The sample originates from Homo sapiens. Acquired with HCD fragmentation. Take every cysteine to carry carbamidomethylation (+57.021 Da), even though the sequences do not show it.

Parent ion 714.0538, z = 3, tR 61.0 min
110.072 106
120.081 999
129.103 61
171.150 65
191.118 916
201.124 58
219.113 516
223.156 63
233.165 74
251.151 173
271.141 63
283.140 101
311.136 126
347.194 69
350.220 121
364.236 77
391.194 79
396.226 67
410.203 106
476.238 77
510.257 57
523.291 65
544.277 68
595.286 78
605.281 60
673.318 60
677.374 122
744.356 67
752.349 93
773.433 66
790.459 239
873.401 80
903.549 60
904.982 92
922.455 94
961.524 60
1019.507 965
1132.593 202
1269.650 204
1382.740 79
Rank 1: AFIGNGVVIHLPGLFEEAEK
Confidence: very strong
PTMs: none
Monoisotopic mass: 2139.1364 Da
Precursor mass error: +1.5 ppm
Source protein: Adenylosuccinate synthetase isozyme 2 (ADSS2, P30520)
Protein positions: 93-112
Taxon: Homo sapiens
Measured neutral mass: 2139.140 Da
Annotation: 120.081 imm(F); 1019.507 y9; 191.118 a2; 219.113 b2; 1269.650 y11; 1132.593 y10; 251.151 IH internal; 350.220 VIH internal; 110.072 imm(H); 922.455 y8; 752.349 y6; 904.982 y17++; 1382.740 y12; 364.236 IHL internal; 476.238 y4; 347.194 y3; 544.277 PGLFE internal; 223.156 IH-CO internal; 271.141 NGV internal; 129.103 y1-H2O; 961.524 y18++; 605.281 y5; 673.318 PGLFEE internal; 510.257 y9++